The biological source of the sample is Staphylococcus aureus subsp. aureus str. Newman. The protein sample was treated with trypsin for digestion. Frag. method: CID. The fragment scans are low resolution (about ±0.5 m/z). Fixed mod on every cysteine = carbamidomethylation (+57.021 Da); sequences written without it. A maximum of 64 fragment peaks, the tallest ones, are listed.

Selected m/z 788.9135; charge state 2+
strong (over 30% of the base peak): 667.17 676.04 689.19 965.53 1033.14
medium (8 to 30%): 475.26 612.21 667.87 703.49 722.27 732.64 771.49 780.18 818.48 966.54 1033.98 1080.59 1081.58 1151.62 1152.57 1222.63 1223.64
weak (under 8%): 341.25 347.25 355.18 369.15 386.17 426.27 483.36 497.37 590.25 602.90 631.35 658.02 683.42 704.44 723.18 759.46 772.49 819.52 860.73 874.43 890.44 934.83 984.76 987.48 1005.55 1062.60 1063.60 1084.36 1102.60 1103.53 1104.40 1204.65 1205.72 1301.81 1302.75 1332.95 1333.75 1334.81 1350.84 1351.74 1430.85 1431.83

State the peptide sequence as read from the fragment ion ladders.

The precursor's neutral mass is 1575.812 Da, given m/z 788.9135 and charge 2+.

y series, read from the C-terminus, beginning at water plus a proton (19.018):
y ion 347.25: +328.23 = unidentified residues
y ion 475.26: +128.01 = K/Q
y ion 590.25: +114.99 = D
y ion 703.49: +113.24 = L/I
y ion 818.48: +114.99 = D
y ion 965.53: +147.05 = F
y ion 1080.59: +115.06 = D
y ion 1151.62: +71.03 = A
y ion 1222.63: +71.01 = A
y ion 1350.84: +128.21 = K/Q
Subtracting the last y ion from MH+: 225.98 = a mass that would fit E + P, or L/I + L/I

Reading from the N-terminal end, the b series starts at a proton (1.007):
b ion 355.18: +354.17 = unidentified residues
b ion 426.27: +71.09 = A
b ion 497.37: +71.10 = A
b ion 759.46: +262.09 = a mass that would fit D + F, or D + M(+15.99), or M + M, or V + Y
b ion 874.43: +114.97 = D
b ion 987.48: +113.05 = L/I
b ion 1102.60: +115.12 = D
b ion 1301.81: +199.21 = a mass that would fit A + K/Q
b ion 1430.85: +129.04 = E
(MH+ - H2O) less the final b ion: 127.96 = K/Q

Joining the ladders at b 1301.81 and y 347.25: 71.23 = A

These steps get as far as [gap 225.98](K/Q)AADFDLD(K/Q)AE(K/Q), leaving the gaps open. Any L could be I.

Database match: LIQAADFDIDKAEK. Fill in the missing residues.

225.98 Da is LI, whose residues add up to 226.168.
The peptide's calculated mass is 1575.814 Da.

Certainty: very high, 99%
Explained peaks: 347.25 y3, 355.18 b3, 426.27 b4, 475.26 y4, 483.36 y8²⁺, 497.37 b5, 590.25 y5, 612.21 b6 or y11²⁺, 667.17 y12-H2O²⁺, 676.04 y12²⁺, 703.49 y6, 704.44 y6 M+1, 732.64 y13²⁺, 759.46 b7, 780.18 p-H2O²⁺, 818.48 y7, 819.52 y7 M+1, 874.43 b8, 965.53 y8, 966.54 y8 M+1, 987.48 b9, 1062.60 y9-H2O, 1080.59 y9, 1081.58 y9 M+1, 1102.60 b10, 1103.53 b10 M+1, 1151.62 y10, 1152.57 y10 M+1, 1204.65 y11-H2O, 1205.72 y11-NH3, 1222.63 y11, 1223.64 y11 M+1, 1301.81 b12, 1302.75 b12 M+1, 1333.75 y12-NH3, 1334.81 y12-NH3 M+1, 1350.84 y12, 1351.74 y12 M+1, 1430.85 b13, 1431.83 b13 M+1